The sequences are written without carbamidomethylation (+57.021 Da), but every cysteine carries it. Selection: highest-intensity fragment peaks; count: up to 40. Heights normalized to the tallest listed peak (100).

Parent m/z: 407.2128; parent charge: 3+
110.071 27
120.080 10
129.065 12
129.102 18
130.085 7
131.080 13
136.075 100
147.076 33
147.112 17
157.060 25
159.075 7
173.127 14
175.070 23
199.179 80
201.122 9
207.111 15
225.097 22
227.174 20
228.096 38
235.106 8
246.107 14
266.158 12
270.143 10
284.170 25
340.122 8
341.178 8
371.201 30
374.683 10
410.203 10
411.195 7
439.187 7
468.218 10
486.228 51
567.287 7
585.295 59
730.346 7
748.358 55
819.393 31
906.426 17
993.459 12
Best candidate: LLSSAYVDSHK
Assignment confidence: 99%
Modified residues: none
Elemental formula: C54H86N14O18
Theoretical neutral mass: 1218.6245 Da
Error: -6.5 ppm
Explained intensity: 92%
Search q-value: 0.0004
Protein match: Small ribosomal subunit protein mS27 (MRPS27, Q92552)
Residues: 29-39
Taxon: Homo sapiens
Observed mass: 1218.617 Da
Cleavage: one end was not made by the enzyme
Stretches of unproven order: none
Fragment assignments: H immonium 110.071, y(1)-H2O 129.102, y(1)-NH3 130.085, SA-CO internal 131.080, Y immonium 136.075, SS-CO internal 147.076, y(1) 147.112, SS-H2O internal 157.060, SA internal 159.075, LS-CO internal 173.127, SS internal 175.070, a(2) 199.179, LS internal 201.122, SH internal 225.097, b(2) 227.174, SSA-H2O internal 228.096, y(4)-NH3++ 235.106, SSA internal 246.107, y(2)-H2O 266.158, y(2) 284.170, DSH internal 340.122, y(3) 371.201, y(6)++ 374.683, y(7)++ 410.203, y(4)-H2O 468.218, y(4) 486.228, y(5)-H2O 567.287, y(5) 585.295, y(6)-H2O 730.346, y(6) 748.358, y(7) 819.393, y(8) 906.426, y(9) 993.459

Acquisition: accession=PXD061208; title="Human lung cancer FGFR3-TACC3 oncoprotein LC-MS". Organism(s): Homo sapiens. Conditions of this sample: strain: A549; material: cell lysate immunoprecipitate; extract: anti-FLAG immunoprecipitation. Cleaved with trypsin. Note that the data were acquired on Orbitrap Exploris 480 with HCD fragmentation.